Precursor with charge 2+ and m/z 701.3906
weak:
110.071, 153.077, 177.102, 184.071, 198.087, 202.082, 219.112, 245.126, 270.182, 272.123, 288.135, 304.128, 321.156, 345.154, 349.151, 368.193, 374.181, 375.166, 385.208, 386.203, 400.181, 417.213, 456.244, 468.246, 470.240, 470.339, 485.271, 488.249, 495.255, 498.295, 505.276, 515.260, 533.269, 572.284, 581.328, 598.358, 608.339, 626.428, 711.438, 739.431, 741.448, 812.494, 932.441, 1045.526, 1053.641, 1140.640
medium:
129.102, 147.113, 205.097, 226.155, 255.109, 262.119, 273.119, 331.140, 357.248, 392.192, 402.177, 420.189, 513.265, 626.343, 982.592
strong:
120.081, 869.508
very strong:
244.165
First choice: FGGSALGADGVLIPK [firm]
Molecular formula: C64H104N16O19
Calculated mass: 1400.7664 Da
Explained intensity: 72%
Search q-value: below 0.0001
Protein: Putative aspartokinase (NVIE_021110, A0A060HLL3)
Precursor neutral mass: 1400.767 Da
Peak labels: y2 = 244.17; y9 = 869.51; imm(F) = 120.08; b2 = 205.10; y10 = 982.59; y2-H2O = 226.16; int(GGSA) = 273.12; y1 = 147.11; b5-H2O = 402.18; y1-H2O = 129.10; b3 = 262.12; y3 = 357.25; a5 = 392.19; b5 = 420.19; b4-H2O = 331.14; a6 = 505.28; y8 = 812.49; b4 = 349.15; int(DGVL) = 385.21; y11 = 1053.64; int(GVL) = 270.18; y4 = 470.34; b6-H2O = 515.26; a2 = 177.10; y7 = 741.45; a4 = 321.16; int(GGS) = 202.08; b6 = 533.27; int(DGV) = 272.12; y12 = 1140.64; y6 = 626.43; b11 = 932.44; int(GGS-H2O) = 184.07; b12 = 1045.53; b7-H2O = 572.28

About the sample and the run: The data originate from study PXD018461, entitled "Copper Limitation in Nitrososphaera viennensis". Derived from Nitrososphaera viennensis EN76. Sample conditions: strain: EN76; material: cells; treatment: copper limitation (TETA chelator); time: 13 days; extract: TRIzol protein extract. Digestion enzyme: trypsin. Analysis was carried out on Q Exactive Plus. Fragment peaks have been charge-reduced to 1+ wherever their charge could be determined.